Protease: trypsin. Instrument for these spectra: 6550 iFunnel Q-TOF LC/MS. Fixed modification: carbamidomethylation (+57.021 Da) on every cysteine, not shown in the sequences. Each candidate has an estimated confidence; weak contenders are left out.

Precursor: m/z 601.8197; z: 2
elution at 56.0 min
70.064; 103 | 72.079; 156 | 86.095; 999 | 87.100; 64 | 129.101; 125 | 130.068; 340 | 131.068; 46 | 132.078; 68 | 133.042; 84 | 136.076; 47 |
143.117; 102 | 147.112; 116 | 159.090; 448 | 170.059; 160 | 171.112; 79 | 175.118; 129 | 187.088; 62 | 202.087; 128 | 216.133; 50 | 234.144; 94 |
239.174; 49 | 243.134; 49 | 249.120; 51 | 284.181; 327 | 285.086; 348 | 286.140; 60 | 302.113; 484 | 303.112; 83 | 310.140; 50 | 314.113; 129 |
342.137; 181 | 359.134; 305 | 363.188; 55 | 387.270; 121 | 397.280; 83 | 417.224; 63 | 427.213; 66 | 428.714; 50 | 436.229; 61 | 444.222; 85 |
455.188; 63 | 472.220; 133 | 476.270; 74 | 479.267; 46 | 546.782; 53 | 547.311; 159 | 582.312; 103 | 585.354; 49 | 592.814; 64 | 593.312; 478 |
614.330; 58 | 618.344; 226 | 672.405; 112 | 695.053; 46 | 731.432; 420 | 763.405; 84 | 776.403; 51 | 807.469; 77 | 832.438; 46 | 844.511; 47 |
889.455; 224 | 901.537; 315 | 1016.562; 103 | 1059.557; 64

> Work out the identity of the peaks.
y(1) +K 147.112 | y(2) +S 234.144 | y(3) +E 363.188 | y(4) +L 476.270 | y(5) +A 547.311 | y(6) +A 618.344 | y(7) +L 731.432 | y(8) +I 844.511 | y(9) +G 901.537 | y(10) +D 1016.562 | b(2) +WD 302.113 | b(3) +G 359.134 | b(4) +I 472.220 | y(1)-H2O 129.101 | y(2)-H2O 216.133 | a(4) 444.222 | precursor-H2O++ 592.814 | precursor-NH3++ 593.312 | int. GI-CO 143.117 | int. GI 171.112 | int. LE 243.134 | int. DGI 286.140 | imm L/I 86.095 | imm W 159.090 | imm L/I M+1 87.100

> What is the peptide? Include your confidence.
WDGILAALESK
ID confidence: firm
Not ruled out: nothing close

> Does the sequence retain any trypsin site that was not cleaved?
The peptide contains none.

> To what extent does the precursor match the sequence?
Calc. m/z 601.8244, error -7.8 ppm.